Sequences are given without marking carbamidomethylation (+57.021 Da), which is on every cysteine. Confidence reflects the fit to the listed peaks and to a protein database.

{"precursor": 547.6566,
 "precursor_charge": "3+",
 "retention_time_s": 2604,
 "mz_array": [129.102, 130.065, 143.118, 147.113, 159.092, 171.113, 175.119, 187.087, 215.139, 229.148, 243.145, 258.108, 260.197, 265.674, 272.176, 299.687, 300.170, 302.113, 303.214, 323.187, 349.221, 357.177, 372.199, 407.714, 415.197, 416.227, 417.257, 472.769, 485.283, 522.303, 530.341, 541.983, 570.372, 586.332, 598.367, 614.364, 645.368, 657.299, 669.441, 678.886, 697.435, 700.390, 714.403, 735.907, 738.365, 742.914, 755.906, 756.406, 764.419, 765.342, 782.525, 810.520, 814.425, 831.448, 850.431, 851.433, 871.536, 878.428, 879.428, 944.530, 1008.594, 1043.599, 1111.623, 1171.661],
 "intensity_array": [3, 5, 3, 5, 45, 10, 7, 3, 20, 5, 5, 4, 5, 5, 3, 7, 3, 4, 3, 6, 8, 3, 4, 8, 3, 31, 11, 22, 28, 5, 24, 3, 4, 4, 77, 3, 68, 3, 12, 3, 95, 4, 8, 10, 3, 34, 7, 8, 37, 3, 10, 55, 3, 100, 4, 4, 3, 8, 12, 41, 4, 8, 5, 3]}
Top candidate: RQSILVLWDINKR (prob. 99%)
Modified residues: none
Chemical formula: C74H125N23O19
Calculated mass: 1639.9522 Da
Precursor mass error: -2.6 ppm
Bond coverage: 10 of 12
Protein: 17-beta-hydroxysteroid dehydrogenase 13 (HSD17B13, Q7Z5P4)
Protein's organism: Homo sapiens
Stretches of unproven order: R1-S3
Assigned peaks:
- y6, 831.448
- b6, 697.435
- b5, 598.367
- y5, 645.368
- b7, 810.520
- Imm-W, 159.092
- y7, 944.530
- y6 2+, 416.227
- b4, 485.283
- y4, 530.341
- y7 2+, 472.769
- a6, 669.441
- y3, 417.257
- a7, 782.525
- y8, 1043.599
- b6 2+, 349.221
- y6-NH3 2+, 407.714
- y1, 175.119
- b5 2+, 299.687
- y5 2+, 323.187
- y4 2+, 265.674
- b9, 1111.623
- y8 2+, 522.303
- b4 2+, 243.145
- a5, 570.372
- b3, 372.199
- WD internal, 302.113
- y6-NH3, 814.425
- LW-CO internal, 272.176
- LWD internal, 415.197
- precursor-NH3 3+, 541.983
- y2, 303.214
- LW internal, 300.170

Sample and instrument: Taxonomy: Homo sapiens. The sample: clinical group: histologically normal; time: adult; material: liver; extract: SDS-PAGE gel protein fractionation; method: gel fractionation, LTQ Orbitrap Velos; fraction: 12. Digestion: trypsin. The method of fragmentation was HCD.